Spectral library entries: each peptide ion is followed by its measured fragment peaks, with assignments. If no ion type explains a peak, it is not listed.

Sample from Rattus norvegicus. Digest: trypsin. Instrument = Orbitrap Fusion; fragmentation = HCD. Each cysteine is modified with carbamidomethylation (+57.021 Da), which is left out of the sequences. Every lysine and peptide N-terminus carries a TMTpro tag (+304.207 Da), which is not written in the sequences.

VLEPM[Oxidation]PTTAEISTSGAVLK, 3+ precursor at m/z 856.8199
m=173.092 h=6 = internal-TA
m=181.097 h=5 = internal-PT-H2O
m=199.108 h=6 = internal-PT
m=201.087 h=5 = internal-AE
m=245.095 h=20 = internal-PM[Oxidation]
m=302.134 h=7 = internal-TAE
m=305.214 h=15 = cleaved tag
m=371.192 h=5 = internal-PTTA
m=376.288 h=5 = a1
m=404.283 h=19 = b1
m=451.320 h=100 = y1
m=500.235 h=15 = internal-PTTAE
m=517.367 h=19 = b2
m=564.403 h=70 = y2
m=646.409 h=93 = b3
m=663.472 h=22 = y3
m=734.509 h=8 = y4
m=743.460 h=5 = b4
m=791.530 h=24 = y5
m=826.497 h=15 = b5-CH4SO
m=872.481 h=5 = b5-H2O
m=878.561 h=8 = y6
m=890.496 h=86 = b5
m=1066.641 h=7 = y8
m=1088.597 h=8 = b7
Posterior probability: 99%

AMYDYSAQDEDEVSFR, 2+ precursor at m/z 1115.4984
m=120.081 h=6 = imm(F)
m=136.076 h=6 = imm(Y)
m=158.092 h=9 = y1-NH3
m=175.119 h=40 = y1
m=207.113 h=8 = internal-SF-CO
m=227.066 h=4 = internal-DE-H2O
m=235.107 h=6 = internal-SF
m=245.077 h=11 = internal-DE
m=305.161 h=10 = y2-NH3
m=305.214 h=22 = cleaved tag
m=322.187 h=10 = y2
m=348.256 h=25 = a1
m=360.103 h=3 = internal-DED
m=376.251 h=81 = b1
m=392.192 h=12 = y3-NH3
m=409.219 h=17 = y3
m=410.138 h=5 = internal-MYD
m=479.296 h=8 = a2
m=507.292 h=36 = b2
m=508.288 h=38 = y4
m=619.320 h=5 = y5-H2O
m=637.330 h=100 = y5
m=642.360 h=9 = a3
m=670.355 h=15 = b3
m=734.346 h=4 = y6-H2O
m=735.330 h=4 = y6-NH3
m=752.357 h=25 = y6
m=785.382 h=62 = b4
m=863.388 h=6 = y7-H2O
m=881.399 h=55 = y7
m=920.451 h=5 = a5
m=948.445 h=17 = b5
m=996.426 h=12 = y8
m=1017.467 h=6 = b6-H2O
m=1035.476 h=11 = b6
m=1088.502 h=4 = b7-H2O
m=1124.485 h=4 = y9
m=1195.521 h=10 = y10
m=1234.573 h=6 = b8
m=1282.553 h=14 = y11
m=1349.601 h=4 = b9
m=1427.599 h=4 = y12-H2O
m=1445.618 h=48 = y12
m=1560.642 h=13 = y13
m=1593.670 h=4 = b11
m=1723.711 h=4 = y14
m=1854.751 h=5 = y15
Posterior probability: 99%

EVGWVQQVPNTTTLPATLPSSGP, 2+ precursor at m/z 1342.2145
m=173.092 h=11 = y2
m=252.134 h=20 = internal-PAT-H2O
m=260.124 h=24 = y3
m=270.145 h=15 = internal-PAT
m=305.214 h=51 = cleaved tag
m=313.151 h=18 = internal-PNT
m=329.146 h=18 = y4-H2O
m=347.155 h=11 = y4
m=434.257 h=37 = b1
m=444.209 h=100 = y5
m=533.325 h=14 = b2
m=557.293 h=10 = y6
m=590.348 h=17 = b3
m=748.432 h=20 = a4
m=776.426 h=35 = b4
m=875.493 h=33 = b5
m=1003.552 h=22 = b6
m=1131.610 h=52 = b7
m=1202.681 h=14 = a8
m=1230.677 h=53 = b8
Posterior probability: 99%

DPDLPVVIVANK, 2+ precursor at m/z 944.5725
m=169.134 h=3 = internal-PV-CO
m=197.128 h=6 = internal-PV
m=213.087 h=6 = internal-PD
m=296.197 h=14 = internal-PVV
m=305.214 h=17 = cleaved tag
m=326.171 h=7 = internal-PDL
m=409.281 h=11 = internal-LPVV
m=420.241 h=100 = b1
m=423.224 h=2 = internal-PDLP
m=425.240 h=2 = internal-DLPV
m=451.320 h=21 = y1
m=508.350 h=4 = internal-PVVIV
m=522.292 h=6 = internal-PDLPV
m=548.336 h=3 = y2-NH3
m=565.363 h=22 = y2
m=579.385 h=2 = internal-PVVIVA
m=619.371 h=2 = y3-NH3
m=621.361 h=8 = internal-PDLPVV
m=632.321 h=58 = b3
m=636.400 h=32 = y3
m=717.410 h=7 = a4
m=735.468 h=20 = y4
m=745.405 h=40 = b4
m=842.458 h=4 = b5
m=848.552 h=14 = y5
m=913.532 h=2 = a6
m=941.526 h=15 = b6
m=947.620 h=9 = y6
m=1012.598 h=2 = a7
m=1040.594 h=15 = b7
m=1046.688 h=2 = y7
m=1143.741 h=15 = y8
m=1153.678 h=8 = b8
m=1252.746 h=5 = b9
m=1256.825 h=6 = y9
m=1323.785 h=2 = b10
m=1468.903 h=7 = y11
Posterior probability: 99%